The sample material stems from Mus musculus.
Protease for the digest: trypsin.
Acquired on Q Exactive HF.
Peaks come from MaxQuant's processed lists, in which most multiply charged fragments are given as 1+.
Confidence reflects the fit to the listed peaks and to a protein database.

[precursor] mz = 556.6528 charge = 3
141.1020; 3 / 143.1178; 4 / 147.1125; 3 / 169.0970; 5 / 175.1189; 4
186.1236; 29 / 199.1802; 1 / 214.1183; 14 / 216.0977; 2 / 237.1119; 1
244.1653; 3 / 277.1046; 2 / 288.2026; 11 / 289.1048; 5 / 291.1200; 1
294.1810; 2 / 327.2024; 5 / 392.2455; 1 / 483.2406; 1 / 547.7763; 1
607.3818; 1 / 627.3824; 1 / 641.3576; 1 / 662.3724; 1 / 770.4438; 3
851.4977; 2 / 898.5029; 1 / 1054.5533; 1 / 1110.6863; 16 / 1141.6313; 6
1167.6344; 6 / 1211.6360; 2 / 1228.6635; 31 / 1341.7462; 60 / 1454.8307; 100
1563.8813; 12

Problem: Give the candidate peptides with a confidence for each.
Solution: NVILSSAAERPLEIR (99%)

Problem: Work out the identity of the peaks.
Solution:
y1	175.1189
y2	288.2026
y5	627.3824
y6²⁺	392.2455
y10	1141.6313
y11	1228.6635
y12	1341.7462
y13	1454.8307
b2	214.1183
b3	327.2024
y11-NH3	1211.6360
y12-H2O²⁺	662.3724
a2	186.1236

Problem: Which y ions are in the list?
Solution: y1, y2, y5, y6, y10, y11, y12 and y13.

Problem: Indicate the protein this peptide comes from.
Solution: Ribonuclease P protein subunit p30 (Rpp30, O88796), residues 184 to 198.

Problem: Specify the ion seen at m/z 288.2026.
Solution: Assignment for m/z 288.2026: y2, i.e. the last 2 residues (IR), charge 1+.

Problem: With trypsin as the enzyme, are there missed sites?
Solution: Zero.